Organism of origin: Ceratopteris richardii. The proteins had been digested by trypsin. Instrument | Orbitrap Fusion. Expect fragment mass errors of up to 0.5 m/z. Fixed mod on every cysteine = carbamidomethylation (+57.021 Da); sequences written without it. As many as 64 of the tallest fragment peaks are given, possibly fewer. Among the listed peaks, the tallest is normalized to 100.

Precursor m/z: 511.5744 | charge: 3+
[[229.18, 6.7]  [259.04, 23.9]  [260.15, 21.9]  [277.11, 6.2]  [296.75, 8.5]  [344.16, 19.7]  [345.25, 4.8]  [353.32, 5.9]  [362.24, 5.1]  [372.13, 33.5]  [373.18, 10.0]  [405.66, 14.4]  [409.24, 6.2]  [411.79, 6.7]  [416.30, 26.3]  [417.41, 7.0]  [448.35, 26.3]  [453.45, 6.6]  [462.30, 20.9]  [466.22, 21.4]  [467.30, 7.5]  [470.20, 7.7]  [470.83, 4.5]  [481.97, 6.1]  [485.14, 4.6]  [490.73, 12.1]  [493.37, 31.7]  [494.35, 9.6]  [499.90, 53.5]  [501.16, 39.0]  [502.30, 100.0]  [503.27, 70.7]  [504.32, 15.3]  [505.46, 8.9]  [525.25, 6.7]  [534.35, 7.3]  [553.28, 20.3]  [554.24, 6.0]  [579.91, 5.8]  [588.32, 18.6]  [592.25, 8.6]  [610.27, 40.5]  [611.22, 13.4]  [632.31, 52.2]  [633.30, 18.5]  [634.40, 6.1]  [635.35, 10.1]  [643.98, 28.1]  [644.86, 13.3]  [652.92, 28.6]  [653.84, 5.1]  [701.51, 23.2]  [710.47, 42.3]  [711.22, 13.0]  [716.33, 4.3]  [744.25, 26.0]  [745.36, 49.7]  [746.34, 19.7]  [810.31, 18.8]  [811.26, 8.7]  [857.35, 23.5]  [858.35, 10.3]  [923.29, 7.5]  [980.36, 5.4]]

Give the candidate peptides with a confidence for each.
IDQNHSDLGSGSFR
Probability correct: 0.99

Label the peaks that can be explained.
710.47 -> y(13)++, 610.27 -> y(6), 652.92 -> y(12)++, 466.22 -> y(4), 462.30 -> b(8)++, 553.28 -> y(5), 810.31 -> b(7), 405.66 -> b(7)++, 611.22 -> y(6) 13C, 490.73 -> b(9)++, 811.26 -> b(7) 13C, 592.25 -> y(6)-H2O, 923.29 -> b(8), 467.30 -> y(4) 13C, 534.35 -> b(10)++, 229.18 -> b(2), 525.25 -> b(10)-H2O++, 409.24 -> y(3), 277.11 -> y(5)++, 554.24 -> y(5) 13C, 353.32 -> y(7)-H2O++, 579.91 -> y(11)-H2O++, 980.36 -> b(9), 362.24 -> y(7)++

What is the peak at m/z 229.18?
At m/z 229.18: b(2), corresponding to the first 2 residues (ID), charge 1+.

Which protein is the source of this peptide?
phosphoglucomutase (alpha-D-glucose-1,6-bisphosphate-dependent) (KP509_39G013100, A0A8T2PY76), residues 511 to 524.

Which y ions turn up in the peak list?
y3, y4, y5, y6, y7, y12 and y13.